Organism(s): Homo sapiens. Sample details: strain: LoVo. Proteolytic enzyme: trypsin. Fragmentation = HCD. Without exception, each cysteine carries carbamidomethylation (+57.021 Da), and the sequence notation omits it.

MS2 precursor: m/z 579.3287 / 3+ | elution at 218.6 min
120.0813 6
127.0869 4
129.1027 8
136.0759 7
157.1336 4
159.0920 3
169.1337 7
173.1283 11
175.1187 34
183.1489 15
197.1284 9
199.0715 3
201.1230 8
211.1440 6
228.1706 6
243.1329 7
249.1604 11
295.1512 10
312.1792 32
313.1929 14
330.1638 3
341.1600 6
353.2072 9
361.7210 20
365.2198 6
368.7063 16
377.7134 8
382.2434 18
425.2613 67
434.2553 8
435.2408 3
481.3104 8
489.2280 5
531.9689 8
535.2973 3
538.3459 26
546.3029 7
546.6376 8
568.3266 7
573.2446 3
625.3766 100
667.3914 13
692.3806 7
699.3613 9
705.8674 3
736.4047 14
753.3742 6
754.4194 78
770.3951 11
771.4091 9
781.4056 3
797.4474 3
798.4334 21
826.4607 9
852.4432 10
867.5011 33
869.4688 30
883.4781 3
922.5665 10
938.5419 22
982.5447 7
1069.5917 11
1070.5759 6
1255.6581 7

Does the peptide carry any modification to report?
Yes, this peptide carries carbamylation on the N-terminus.

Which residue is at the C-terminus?
Arginine (R)

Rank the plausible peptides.
#1 (+43.01)-VPIKWMALESILHR - very high, 99%

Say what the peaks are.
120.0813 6 ?
127.0869 4 ?
129.1027 8 ?
136.0759 7 ?
157.1336 4 ?
159.0920 3 immonium W
169.1337 7 ?
173.1283 11 internal SI-CO
175.1187 34 y1
183.1489 15 internal PI-CO
197.1284 9 ?
199.0715 3 ?
201.1230 8 internal SI
211.1440 6 internal PI
228.1706 6 ?
243.1329 7 internal LE
249.1604 11 ?
295.1512 10 y2-NH3
312.1792 32 y2
313.1929 14 y5++
330.1638 3 internal LES
341.1600 6 ?
353.2072 9 ?
361.7210 20 ?
365.2198 6 ?
368.7063 16 y6-H2O++
377.7134 8 y6++
382.2434 18 ?
425.2613 67 y3
434.2553 8 y7++
435.2408 3 b7++
481.3104 8 b4
489.2280 5 ?
531.9689 8 y13+++
535.2973 3 y9++
538.3459 26 y4
546.3029 7 ?
546.6376 8 ?
568.3266 7 ?
573.2446 3 ?
625.3766 100 y5
667.3914 13 b5
692.3806 7 y11++
699.3613 9 ?
705.8674 3 ?
736.4047 14 y6-H2O
753.3742 6 ?
754.4194 78 y6
770.3951 11 ?
771.4091 9 ?
781.4056 3 b6-NH3
797.4474 3 y13++
798.4334 21 b6
826.4607 9 ?
852.4432 10 b7-NH3
867.5011 33 y7
869.4688 30 b7
883.4781 3 ?
922.5665 10 ?
938.5419 22 y8
982.5447 7 b8
1069.5917 11 y9
1070.5759 6 ?
1255.6581 7 y10